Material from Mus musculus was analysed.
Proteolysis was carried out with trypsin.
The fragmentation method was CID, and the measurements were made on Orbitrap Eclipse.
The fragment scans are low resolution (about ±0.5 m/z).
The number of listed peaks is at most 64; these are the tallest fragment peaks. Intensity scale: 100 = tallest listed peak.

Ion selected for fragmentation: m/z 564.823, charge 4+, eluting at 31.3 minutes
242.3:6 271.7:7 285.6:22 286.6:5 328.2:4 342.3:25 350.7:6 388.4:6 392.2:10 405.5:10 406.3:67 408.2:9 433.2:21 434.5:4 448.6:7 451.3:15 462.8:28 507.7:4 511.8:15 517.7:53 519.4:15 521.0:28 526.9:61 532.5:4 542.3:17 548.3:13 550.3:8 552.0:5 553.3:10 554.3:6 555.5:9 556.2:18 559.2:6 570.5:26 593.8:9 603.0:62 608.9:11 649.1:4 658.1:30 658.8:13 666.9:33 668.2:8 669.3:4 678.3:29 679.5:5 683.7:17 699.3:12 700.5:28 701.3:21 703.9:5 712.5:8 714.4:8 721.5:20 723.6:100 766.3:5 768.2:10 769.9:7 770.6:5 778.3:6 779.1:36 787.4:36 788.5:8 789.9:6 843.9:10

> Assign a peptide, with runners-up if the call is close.
[TMTpro]-QHLQIQSSQSHLNK[TMTpro] (0.99)

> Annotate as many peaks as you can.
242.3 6 none
271.7 7 none
285.6 22 b2++
286.6 5 none
328.2 4 none
342.3 25 b3++
350.7 6 none
388.4 6 none
392.2 10 none
405.5 10 none
406.3 67 b4++
408.2 9 y4++
433.2 21 b1
434.5 4 none
448.6 7 none
451.3 15 y1
462.8 28 b5++
507.7 4 none
511.8 15 none
517.7 53 none
519.4 15 none
521.0 28 none
526.9 61 b6++ or b11+++
532.5 4 none
542.3 17 a2
548.3 13 y2-NH3
550.3 8 none
552.0 5 none
553.3 10 b2-NH3
554.3 6 none
555.5 9 none
556.2 18 none
559.2 6 none
570.5 26 b7++
593.8 9 none
603.0 62 y8++ or b13+++
608.9 11 y13+++
649.1 4 none
658.1 30 none
658.8 13 none
666.9 33 y9++
668.2 8 none
669.3 4 none
678.3 29 y3 or b9++
679.5 5 none
683.7 17 none
699.3 12 none
700.5 28 none
701.3 21 none
703.9 5 none
712.5 8 b10-H2O++
714.4 8 none
721.5 20 b10++
723.6 100 y10++
766.3 5 none
768.2 10 none
769.9 7 none
770.6 5 none
778.3 6 none
779.1 36 none
787.4 36 y11++
788.5 8 none
789.9 6 b11++
843.9 10 y12++

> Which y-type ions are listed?
y1, y4, y9, y10, y11, y12 and y13.

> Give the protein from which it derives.
Glycine N-acyltransferase (Glyat, Q91XE0), residues 100 to 113.

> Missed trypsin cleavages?
It has none.